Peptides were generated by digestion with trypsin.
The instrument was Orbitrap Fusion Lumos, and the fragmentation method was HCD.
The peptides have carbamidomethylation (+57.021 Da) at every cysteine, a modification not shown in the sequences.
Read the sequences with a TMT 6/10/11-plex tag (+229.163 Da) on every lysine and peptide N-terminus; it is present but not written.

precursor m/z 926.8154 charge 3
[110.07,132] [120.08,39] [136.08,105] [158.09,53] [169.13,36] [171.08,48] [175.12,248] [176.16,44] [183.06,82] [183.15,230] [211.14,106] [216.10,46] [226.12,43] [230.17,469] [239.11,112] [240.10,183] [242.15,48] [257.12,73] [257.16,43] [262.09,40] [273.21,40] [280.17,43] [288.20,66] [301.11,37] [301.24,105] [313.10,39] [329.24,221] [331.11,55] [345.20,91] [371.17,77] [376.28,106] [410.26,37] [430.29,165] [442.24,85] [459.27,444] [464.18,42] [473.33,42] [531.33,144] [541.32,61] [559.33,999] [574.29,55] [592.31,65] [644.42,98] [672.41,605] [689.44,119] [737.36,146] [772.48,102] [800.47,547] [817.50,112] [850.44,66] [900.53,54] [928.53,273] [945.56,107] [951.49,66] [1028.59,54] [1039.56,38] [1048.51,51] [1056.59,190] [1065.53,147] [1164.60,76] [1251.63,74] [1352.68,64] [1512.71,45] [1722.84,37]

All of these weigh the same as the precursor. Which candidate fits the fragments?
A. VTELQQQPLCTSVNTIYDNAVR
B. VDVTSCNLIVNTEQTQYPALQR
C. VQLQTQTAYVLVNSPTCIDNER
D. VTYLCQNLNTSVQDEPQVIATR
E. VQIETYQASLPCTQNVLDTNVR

Choice A (VTELQQQPLCTSVNTIYDNAVR). Counting the matched b and y ions gives 19 for A, 2 for B, 3 for C, 3 for D and 3 for E.

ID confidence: 0.99
Ion assignments: 559.33 is b3 | 672.41 is b4 | 800.47 is b5 | 230.17 is whole tag | 459.27 is y4 | 928.53 is b6 | 175.12 is y1 | 183.15 is internal PL-CO | 329.24 is b1 | 1056.59 is b7 | 430.29 is b2 | 1065.53 is y9 | 737.36 is y6 | 531.33 is a3 | 211.14 is internal PL | 136.08 is Imm-Y | 301.24 is a1 | 772.48 is a5 | 644.42 is a4 | 442.24 is y4-NH3 | 371.17 is internal PLC | 1164.60 is y10 | 1251.63 is y11 | 257.12 is internal QQ | 850.44 is y7 | 951.49 is y8 | 1352.68 is y12 | 541.32 is b3-H2O | 574.29 is y5 | 900.53 is a6 | 1028.59 is a7 | 158.09 is y1-NH3 | 1048.51 is y9-NH3 | 242.15 is internal LQ | 216.10 is internal NT | 1512.71 is y13 | 257.16 is y2-NH3 | 226.12 is internal QP | 464.18 is internal YDNA | 262.09 is internal CT | 1039.56 is b7-NH3 | 301.11 is internal DNA | 1722.84 is y15